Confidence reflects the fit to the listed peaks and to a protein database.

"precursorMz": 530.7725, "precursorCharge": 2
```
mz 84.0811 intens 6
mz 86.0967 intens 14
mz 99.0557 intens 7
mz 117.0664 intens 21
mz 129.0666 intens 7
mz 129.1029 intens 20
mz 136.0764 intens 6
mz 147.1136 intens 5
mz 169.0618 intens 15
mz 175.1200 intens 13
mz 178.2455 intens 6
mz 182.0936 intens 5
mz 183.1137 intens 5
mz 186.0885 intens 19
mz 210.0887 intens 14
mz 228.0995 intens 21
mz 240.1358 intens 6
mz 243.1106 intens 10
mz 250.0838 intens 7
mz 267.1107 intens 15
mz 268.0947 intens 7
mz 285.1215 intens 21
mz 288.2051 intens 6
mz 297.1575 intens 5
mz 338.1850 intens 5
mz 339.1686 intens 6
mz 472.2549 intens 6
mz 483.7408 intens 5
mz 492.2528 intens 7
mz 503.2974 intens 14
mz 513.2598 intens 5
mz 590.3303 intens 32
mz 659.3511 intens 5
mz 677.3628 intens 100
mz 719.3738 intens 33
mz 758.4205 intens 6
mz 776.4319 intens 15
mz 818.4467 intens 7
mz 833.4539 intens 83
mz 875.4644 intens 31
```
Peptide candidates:
1. [+42.0106]-GQGVSSSQIR 75%
Measured neutral mass: 1059.530 Da
Peak labels: L/I immonium 86.0967; y(1) 175.1200; internal QG 186.0885; b(2)-H2O 210.0887; b(2) 228.0995; b(3)-H2O 267.1107; b(3)-NH3 268.0947; b(3) 285.1215; y(2) 288.2051; y(9)-H2O²⁺ 472.2549; y(4) 503.2974; y(5) 590.3303; y(6)-H2O 659.3511; y(6) 677.3628; y(7)-H2O 758.4205; y(7) 776.4319; y(8) 833.4539

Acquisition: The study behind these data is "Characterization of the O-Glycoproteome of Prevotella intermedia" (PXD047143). Species: Prevotella intermedia ATCC 25611 = DSM 20706. Conditions of this sample: strain: ATCC 25611. Protease for the digest: trypsin. MS used: Orbitrap Fusion Lumos.